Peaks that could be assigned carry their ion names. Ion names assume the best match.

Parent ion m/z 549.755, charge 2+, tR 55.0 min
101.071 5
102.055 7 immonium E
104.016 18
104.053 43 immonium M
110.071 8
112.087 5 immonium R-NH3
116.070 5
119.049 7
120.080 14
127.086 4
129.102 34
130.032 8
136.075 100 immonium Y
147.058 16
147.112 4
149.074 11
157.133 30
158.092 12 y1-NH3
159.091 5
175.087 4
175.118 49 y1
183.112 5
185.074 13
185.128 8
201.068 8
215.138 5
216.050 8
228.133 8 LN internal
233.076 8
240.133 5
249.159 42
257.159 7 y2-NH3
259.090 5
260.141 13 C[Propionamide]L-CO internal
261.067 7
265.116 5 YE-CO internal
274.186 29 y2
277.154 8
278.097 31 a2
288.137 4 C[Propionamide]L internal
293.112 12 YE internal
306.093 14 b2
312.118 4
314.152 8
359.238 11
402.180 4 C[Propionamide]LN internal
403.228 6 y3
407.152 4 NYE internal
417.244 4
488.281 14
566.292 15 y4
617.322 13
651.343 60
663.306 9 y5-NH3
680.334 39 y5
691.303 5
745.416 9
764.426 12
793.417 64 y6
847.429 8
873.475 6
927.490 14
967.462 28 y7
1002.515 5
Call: MC[Propionamide]LNYEVR
Certainty: 0.90
Formula: C46H75N13O14S2 | Calculated monoisotopic mass: 1097.4998 Da | Backbone bonds with an ion: 7 of 7 | Protein match: Mucin-5AC (MUC5AC, P98088) | Organism: Homo sapiens | Order not shown by the fragments: none

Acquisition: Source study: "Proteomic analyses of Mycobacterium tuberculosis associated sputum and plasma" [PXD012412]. The study's record names Mycobacterium tuberculosis and Homo sapiens. Experimental condition: extract: FASP tryptic digest. The protein sample was treated with trypsin for digestion. Fragment spectra were generated by HCD and measured on Q Exactive.